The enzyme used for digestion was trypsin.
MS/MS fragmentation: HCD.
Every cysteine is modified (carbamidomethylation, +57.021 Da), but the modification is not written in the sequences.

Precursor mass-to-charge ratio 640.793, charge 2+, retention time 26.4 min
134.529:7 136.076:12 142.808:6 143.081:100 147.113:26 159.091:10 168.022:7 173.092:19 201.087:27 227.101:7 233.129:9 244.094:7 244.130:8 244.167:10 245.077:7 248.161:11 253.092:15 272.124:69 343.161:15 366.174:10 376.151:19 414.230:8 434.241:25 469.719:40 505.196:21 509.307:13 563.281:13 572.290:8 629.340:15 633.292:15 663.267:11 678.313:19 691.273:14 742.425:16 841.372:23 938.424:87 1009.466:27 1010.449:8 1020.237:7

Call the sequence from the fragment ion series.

The 2+ precursor at m/z 640.793 corresponds to a neutral mass of 1279.571 Da.

The y series is read from the C-terminus and starts from water plus a proton (19.018):
y1 147.113: +128.095 = K
y2 248.161: +101.048 = T
y3 434.241: +186.080 = W
y4 563.281: +129.040 = E
y5 678.313: +115.032 = D
y6 841.372: +163.059 = Y
y7 938.424: +97.052 = P
y8 1009.466: +71.042 = A
Interval from the last y ion to the full peptide (MH+): 271.11 = a gap that fits D + R (order open)

With a proton (1.007) as the starting point, the b ladder from the N-terminus reads:
b2 143.081: +142.074 = maybe A + A
b3 272.124: +129.043 = E
b4 343.161: +71.037 = A

Reading, N- to C-terminus: (142.074 Da)EAPYDEWTK (unresolved stretches are given as masses).

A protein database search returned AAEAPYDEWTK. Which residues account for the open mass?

142.074 Da is AA, whose residues add up to 142.074.
The whole peptide comes to 1279.572 Da, against 1279.571 measured.

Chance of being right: 0.99
Peaks accounted for: {"143.08": "b2", "938.42": "y7", "272.12": "b3", "469.72": "y7 2+", "201.09": "int(AE)", "1009.47": "y8", "147.11": "y1", "434.24": "y3", "841.37": "y6", "505.20": "int(PYDE)", "173.09": "int(AE-CO)", "678.31": "y5", "376.15": "int(PYD)", "343.16": "b4", "691.27": "int(PYDEW)", "563.28": "y4", "136.08": "imm. Y", "248.16": "y2", "159.09": "imm. W", "244.13": "a3", "245.08": "int(DE)"}